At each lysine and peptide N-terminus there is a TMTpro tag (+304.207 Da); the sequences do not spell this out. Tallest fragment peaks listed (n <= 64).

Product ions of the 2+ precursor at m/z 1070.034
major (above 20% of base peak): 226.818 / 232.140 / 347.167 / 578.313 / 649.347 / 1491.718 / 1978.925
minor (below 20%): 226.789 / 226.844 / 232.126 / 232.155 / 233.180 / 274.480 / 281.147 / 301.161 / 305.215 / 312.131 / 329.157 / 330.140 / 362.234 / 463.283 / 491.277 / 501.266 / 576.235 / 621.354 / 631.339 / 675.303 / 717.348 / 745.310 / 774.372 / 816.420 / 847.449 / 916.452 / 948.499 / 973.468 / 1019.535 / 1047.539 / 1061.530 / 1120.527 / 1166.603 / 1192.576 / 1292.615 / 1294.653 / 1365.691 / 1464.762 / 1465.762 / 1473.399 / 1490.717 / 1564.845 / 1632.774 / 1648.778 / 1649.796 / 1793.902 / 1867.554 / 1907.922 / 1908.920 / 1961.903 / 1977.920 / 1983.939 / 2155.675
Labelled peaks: 232.140 [y2] | 305.215 [whole tag] | 329.157 [y3-H2O] | 330.140 [y3-NH3] | 347.167 [y3] | 362.234 [b1] | 463.283 [a2] | 491.277 [b2] | 576.235 [y6] | 578.313 [b3] | 621.354 [a4] | 631.339 [b4-H2O] | 649.347 [b4] | 675.303 [y7] | 774.372 [y8] | 847.449 [b6] | 916.452 [y10] | 948.499 [b7] | 973.468 [y11] | 1019.535 [b8] | 1061.530 [precursor-NH3 2+] | 1120.527 [y12] | 1166.603 [b9] | 1292.615 [y14] | 1294.653 [b11] | 1365.691 [b12] | 1464.762 [b13] | 1465.762 [b13 M+1] | 1490.717 [y16] | 1491.718 [y16 M+1] | 1648.778 [y18] | 1907.922 [b18]
Potential peptides:
#1 GESAPTTAFGAAVVGGDN[+0.9840]GR (prob. 99%)
Chemical formula: C84[13C]7H144N24[15N]2O33 | Monoisotopic mass: 2138.0565 Da | Explained intensity: 64% | Backbone bonds with an ion: 15 of 19

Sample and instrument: Proteins were cut into peptides with trypsin. Recorded on Orbitrap Fusion Lumos.